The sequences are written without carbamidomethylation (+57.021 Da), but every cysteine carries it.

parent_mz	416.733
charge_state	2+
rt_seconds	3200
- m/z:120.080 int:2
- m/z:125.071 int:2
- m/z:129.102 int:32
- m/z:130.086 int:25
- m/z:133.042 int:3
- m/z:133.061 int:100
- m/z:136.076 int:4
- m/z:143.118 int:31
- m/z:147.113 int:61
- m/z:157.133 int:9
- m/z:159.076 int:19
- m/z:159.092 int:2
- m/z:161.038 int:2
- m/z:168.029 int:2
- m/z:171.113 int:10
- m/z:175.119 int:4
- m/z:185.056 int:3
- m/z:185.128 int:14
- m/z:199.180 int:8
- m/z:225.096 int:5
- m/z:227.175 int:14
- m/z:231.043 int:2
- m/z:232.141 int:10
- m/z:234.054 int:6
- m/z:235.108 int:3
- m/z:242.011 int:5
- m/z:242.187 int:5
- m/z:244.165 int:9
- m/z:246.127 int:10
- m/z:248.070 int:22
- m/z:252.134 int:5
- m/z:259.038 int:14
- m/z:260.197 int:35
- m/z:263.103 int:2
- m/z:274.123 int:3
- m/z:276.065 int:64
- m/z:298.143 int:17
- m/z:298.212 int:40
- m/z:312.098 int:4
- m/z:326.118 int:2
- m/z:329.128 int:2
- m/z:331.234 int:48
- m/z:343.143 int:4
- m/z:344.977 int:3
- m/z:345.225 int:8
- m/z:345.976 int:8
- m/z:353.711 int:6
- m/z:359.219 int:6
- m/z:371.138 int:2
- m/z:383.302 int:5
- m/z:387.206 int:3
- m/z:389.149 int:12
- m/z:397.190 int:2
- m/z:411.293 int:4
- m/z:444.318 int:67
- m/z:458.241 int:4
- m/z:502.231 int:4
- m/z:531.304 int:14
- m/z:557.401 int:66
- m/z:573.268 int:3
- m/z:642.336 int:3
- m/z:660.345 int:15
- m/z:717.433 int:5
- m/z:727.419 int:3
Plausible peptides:
1) DCIAILK (favoured, 80%)
2) DCIIALK (outside chance, 20%)
Precursor neutral mass: 831.451 Da
Fragment annotation, assuming the first: {"147.113": "y1 +K", "260.197": "y2 +L", "444.318": "y4 +AI", "557.401": "y5 +I", "717.433": "y6 +C", "359.219": "y6 2+", "276.065": "b2 +DC", "389.149": "b3 +I", "573.268": "b5 +AI", "129.102": "y1-H2O", "130.086": "y1-NH3", "242.187": "y2-H2O", "371.138": "b3-H2O", "248.070": "a2", "157.133": "internal IA-CO", "185.128": "internal IA", "199.180": "internal IL-CO", "227.175": "internal IL", "246.127": "internal CI-CO", "274.123": "internal CI", "298.212": "internal IAI", "411.293": "internal IAIL", "458.241": "internal CIAI", "133.042": "C(cam) immonium"}

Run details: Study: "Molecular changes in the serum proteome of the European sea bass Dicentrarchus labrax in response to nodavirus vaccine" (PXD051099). Organism(s): Dicentrarchus labrax. Conditions of this sample: material: blood serum. Protease: trypsin. These spectra were measured on Orbitrap Exploris 480.